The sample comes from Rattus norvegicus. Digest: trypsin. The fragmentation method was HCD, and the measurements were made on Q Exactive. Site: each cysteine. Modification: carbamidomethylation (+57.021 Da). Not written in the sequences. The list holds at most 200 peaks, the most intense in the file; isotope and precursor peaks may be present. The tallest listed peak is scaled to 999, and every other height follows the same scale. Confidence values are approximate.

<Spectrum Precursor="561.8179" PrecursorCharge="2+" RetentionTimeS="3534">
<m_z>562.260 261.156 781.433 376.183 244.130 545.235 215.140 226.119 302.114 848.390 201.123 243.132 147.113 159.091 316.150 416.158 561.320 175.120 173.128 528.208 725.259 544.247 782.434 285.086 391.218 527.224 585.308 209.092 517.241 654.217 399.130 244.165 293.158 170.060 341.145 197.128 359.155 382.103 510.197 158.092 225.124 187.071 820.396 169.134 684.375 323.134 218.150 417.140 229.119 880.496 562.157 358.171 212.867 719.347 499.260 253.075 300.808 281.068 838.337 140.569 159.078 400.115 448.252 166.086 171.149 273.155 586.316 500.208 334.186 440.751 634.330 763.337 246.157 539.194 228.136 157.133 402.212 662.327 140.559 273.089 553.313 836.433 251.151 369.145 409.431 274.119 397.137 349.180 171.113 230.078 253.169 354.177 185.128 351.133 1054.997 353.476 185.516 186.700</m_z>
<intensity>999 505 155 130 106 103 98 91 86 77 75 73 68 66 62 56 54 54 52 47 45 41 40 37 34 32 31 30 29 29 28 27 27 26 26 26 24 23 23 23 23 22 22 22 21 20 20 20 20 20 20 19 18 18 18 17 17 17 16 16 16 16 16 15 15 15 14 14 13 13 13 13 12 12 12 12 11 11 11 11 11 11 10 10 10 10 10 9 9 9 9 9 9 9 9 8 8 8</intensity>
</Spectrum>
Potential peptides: {"EIVPVHVSSR": "99%"}
Mods: none
Monoisotopic mass: 1121.6193 Da
Precursor mass error: +1.7 ppm
Precursor neutral mass: 1121.621 Da
Labelled peaks:
175.120: y1
349.180: y3
448.252: y4
585.308: y5
293.158: y5 2+
684.375: y6
781.433: y7
391.218: y7 2+
880.496: y8
440.751: y8 2+
243.132: b2
158.092: y1-NH3
225.124: b2-H2O
215.140: a2
586.316: y5 iso1
782.434: y7 iso1